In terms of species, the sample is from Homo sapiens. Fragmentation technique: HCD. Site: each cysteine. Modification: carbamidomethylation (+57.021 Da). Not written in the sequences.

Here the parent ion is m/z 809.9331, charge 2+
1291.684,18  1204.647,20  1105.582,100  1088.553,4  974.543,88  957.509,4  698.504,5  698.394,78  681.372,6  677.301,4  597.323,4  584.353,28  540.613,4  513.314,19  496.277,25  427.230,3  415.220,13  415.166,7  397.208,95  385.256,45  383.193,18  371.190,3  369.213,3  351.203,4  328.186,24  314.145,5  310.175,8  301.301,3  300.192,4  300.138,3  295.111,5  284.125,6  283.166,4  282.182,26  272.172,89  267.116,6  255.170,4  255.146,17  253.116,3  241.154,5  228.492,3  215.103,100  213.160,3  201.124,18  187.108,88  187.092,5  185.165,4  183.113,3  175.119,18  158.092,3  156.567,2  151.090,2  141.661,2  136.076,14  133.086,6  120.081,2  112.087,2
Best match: DVLSVMYINAQLPR 99%
Chemical formula: C72H119N19O21S
Monoisotopic mass: 1617.8549 Da
From protein: MTOR-associated protein MEAK7 (MEAK7, Q6P9B6)
Neutral mass: 1617.852 Da
Order taken from the database: D1-V2, Y7-I8
Fragment assignments: b2 215.103, y9 1105.582, b4-18 397.208, y2 272.172, a2 187.108, y8 974.543, y6 698.394, y3 385.256, y5 584.353, b5-18 496.277, b3 328.186, y10 1204.647, y4 513.314, y1 175.119, y11 1291.684, internal LS 201.124, y2-17 255.146, Imm-Y 136.076, b4 415.220, b3-18 310.175, internal MY-28 267.116, y6-17 681.372, internal NAQ 314.145, internal MY 295.111, b10-18 1088.553, y8-17 957.509, a3 300.192, internal VL-28 185.165, internal LS-18 183.113, internal INAQ 427.230, internal VL 213.160, y1-17 158.092, Imm-R-17 112.087